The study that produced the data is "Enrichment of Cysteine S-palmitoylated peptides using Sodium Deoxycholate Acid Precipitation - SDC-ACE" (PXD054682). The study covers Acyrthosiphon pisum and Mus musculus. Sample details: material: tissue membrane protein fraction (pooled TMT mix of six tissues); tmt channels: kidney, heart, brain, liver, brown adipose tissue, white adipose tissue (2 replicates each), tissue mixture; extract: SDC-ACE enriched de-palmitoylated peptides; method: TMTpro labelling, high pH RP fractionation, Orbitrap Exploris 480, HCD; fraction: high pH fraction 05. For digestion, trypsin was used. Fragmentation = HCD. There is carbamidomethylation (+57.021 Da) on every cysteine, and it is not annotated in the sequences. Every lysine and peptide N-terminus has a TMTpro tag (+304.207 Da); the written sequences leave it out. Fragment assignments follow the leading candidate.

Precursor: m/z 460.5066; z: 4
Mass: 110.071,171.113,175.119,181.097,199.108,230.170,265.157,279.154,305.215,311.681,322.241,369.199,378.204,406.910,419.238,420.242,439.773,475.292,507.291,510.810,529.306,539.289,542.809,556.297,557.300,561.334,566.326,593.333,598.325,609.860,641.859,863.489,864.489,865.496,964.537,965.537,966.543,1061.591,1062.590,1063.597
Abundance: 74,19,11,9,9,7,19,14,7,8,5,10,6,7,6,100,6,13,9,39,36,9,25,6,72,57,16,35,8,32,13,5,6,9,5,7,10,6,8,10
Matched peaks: 175.12 y1 +R; 507.29 y6(2+); 542.81 y7(2+) +A; 593.33 y8(2+) +T; 641.86 y9(2+) +P; 420.24 b1 +D; 557.30 b2 +H; 279.15 b2(2+); 378.20 b4(2+) +PT; 475.29 y6-CH4SO(2+); 510.81 y7-CH4SO(2+); 561.33 y8-CH4SO(2+); 609.86 y9-CH4SO(2+); 539.29 b2-H2O; 369.20 b4-H2O(2+); 529.31 a2; 171.11 int PT-CO; 181.10 int PT-H2O; 199.11 int PT; 110.07 imm H; 305.22 whole tag
Sequences that fit:
  DHPTAATKM(+15.99)SR | 99%
Mods: oxidation on M9; Molecular formula: C65[13C]14H133N19[15N]4O24S; Error: +0.4 ppm; Matched intensity: 80%; Precursor neutral mass: 1837.997 Da